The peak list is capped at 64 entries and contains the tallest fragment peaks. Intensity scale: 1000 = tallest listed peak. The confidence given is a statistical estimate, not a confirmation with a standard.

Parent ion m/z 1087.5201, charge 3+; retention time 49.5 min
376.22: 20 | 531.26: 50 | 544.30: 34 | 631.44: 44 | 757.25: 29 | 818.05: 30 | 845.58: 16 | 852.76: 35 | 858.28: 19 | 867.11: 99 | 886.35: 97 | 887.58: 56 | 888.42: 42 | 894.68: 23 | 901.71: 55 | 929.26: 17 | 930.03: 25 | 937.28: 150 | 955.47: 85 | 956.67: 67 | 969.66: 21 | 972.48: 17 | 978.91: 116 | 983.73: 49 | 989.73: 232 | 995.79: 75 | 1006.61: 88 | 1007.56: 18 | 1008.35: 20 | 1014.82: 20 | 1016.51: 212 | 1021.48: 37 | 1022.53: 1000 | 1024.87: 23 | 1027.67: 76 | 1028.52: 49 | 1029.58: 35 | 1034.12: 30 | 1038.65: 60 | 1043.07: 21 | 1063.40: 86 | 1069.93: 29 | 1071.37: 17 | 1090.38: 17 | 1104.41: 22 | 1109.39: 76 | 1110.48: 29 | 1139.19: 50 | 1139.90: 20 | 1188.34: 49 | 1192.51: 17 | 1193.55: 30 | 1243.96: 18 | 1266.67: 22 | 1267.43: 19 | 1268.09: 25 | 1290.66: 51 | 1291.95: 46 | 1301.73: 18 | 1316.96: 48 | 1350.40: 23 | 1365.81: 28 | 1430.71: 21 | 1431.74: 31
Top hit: (tmt)-ETAPEEPGS(ph)PAK(tmt)S(ph)APAS(ph)PVQSPAK(tmt)
ID confidence: fairly confident
Competing matches: none close
PTMs: a TMT 6/10/11-plex tag on the N-terminus, phosphorylation on S9, a TMT 6/10/11-plex tag on K12, phosphorylation on S13, phosphorylation on S17 and a TMT 6/10/11-plex tag on K24
Calculated monoisotopic mass: 3259.5425 Da
Precursor mass error: -1.2 ppm
Matched intensity: 56%
Backbone bonds with an ion: 11 of 23
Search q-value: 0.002
Protein match: Beta-adducin (ADD2, P35612)
Protein positions: 584-607
Organism: Homo sapiens
Precursor neutral mass: 3259.538 Da
Order taken from the database: E1-A3, P4-E5, P7-S9, P10-K12, S13-A14, P18-Q20, P22-K24
Peak annotations: {"531.26": "b3", "544.30": "y3", "631.44": "y4", "757.25": "b5", "818.05": "b12-H3PO4(2+)", "867.11": "b12(2+)", "886.35": "b6", "894.68": "y13-H3PO4(2+)", "930.03": "y14-H3PO4(2+)", "937.28": "b14-H3PO4(2+)", "955.47": "y7", "978.91": "y14(2+) or y15-H3PO4(2+)", "1022.53": "b8-H2O", "1027.67": "y15(2+)", "1069.93": "b16(2+)", "1109.39": "b9-H3PO4", "1110.48": "b9-H3PO4 isotope", "1139.19": "y18-H3PO4(2+)", "1193.55": "y9", "1266.67": "b20-H3PO4(2+)", "1268.09": "y20-H3PO4(2+)", "1290.66": "y10", "1365.81": "y21(2+)", "1430.71": "y12-H3PO4"}

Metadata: The sample was sourced from Homo sapiens. Conditions of this sample: strain: HEK293T; material: cells; extract: phosphopeptide enrichment (Fe-NTA); fraction: 3. Proteins were subjected to digestion with trypsin. Fragment spectra were generated by CID and measured on Orbitrap Fusion Lumos. MS2 resolution: low (0.5 m/z tolerance).